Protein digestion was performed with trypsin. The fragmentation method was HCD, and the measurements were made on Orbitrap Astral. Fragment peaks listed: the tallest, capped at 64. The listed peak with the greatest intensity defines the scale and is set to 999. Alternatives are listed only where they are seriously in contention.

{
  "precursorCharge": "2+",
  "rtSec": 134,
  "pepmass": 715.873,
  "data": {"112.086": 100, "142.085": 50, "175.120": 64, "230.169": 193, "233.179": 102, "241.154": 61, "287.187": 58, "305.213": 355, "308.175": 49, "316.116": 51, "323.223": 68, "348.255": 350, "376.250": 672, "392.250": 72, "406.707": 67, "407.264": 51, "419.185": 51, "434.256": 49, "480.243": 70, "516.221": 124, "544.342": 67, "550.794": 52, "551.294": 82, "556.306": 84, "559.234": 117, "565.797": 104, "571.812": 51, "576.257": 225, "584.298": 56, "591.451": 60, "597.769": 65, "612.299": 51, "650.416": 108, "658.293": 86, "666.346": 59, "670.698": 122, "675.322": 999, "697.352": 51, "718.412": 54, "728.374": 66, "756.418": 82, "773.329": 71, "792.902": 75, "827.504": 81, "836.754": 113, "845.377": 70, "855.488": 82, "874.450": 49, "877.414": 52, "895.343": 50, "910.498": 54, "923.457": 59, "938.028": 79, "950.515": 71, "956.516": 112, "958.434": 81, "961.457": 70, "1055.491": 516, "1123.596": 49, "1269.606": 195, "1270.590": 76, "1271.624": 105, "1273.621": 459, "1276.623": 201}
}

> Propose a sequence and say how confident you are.
  [TMTpro]-APAPDVPGC[Carbamidomethyl]SR	99%

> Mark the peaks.
y6 (675.322); b1 (376.250); y10 (1055.491); intact tag (305.213); a1 (348.255); y5 (576.257); y5-NH3 (559.234); imm(R-NH3) (112.086); y6-NH3 (658.293); b5 (756.418); b6 (855.488); y9 (958.434); y7-NH3 (773.329); internal PAPDV (480.243); b3 (544.342); y1 (175.120)

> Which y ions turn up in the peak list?
y1, y5, y6, y9 and y10.

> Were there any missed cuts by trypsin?
No, none.

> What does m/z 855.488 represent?
The peak at m/z 855.488 is the ion b6, which here means the first 6 residues (APAPDV), charge 1+.

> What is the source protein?
Laminin subunit beta-2 (LAMB2, P55268), residues 34 to 44.